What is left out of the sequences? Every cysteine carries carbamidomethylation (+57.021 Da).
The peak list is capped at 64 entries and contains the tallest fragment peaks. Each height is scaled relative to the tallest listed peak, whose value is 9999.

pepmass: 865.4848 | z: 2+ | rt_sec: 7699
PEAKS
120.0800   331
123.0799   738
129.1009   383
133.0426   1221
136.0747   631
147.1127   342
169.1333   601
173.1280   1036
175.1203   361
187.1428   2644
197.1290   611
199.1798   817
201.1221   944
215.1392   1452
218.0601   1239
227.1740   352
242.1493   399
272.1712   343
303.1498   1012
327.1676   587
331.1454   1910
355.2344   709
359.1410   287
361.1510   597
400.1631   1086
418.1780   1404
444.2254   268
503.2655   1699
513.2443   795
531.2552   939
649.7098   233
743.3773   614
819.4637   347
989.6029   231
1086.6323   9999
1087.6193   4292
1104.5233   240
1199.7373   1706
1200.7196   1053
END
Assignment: SLCGIIPGLSSIFLPR [almost certain]
Molecular formula: C79H132N20O21S
Calculated monoisotopic mass: 1728.9597 Da
Precursor error: -2.7 ppm
Backbone bonds with an ion: 8 of 15
Precursor neutral mass: 1728.955 Da
Order not shown by the fragments: S1-L2, P7-L9, S10-L14
Peak assignments:
1086.6323 → y10+
331.1454 → internal LCG
1199.7373 → y11+
503.2655 → a5+
418.1780 → b4+
218.0601 → internal CG
133.0426 → Imm-C(cam)
400.1631 → b4-H2O+
173.1280 → a2+
201.1221 → b2+
531.2552 → b5+
199.1798 → internal II-CO
513.2443 → b5-H2O+
361.1510 → b3+
175.1203 → y1+
227.1740 → internal II
819.4637 → y7+
272.1712 → y2+
120.0800 → Imm-F
444.2254 → internal LCGI

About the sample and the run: The sample material stems from Rattus norvegicus. Digest: trypsin. Measured on Q Exactive.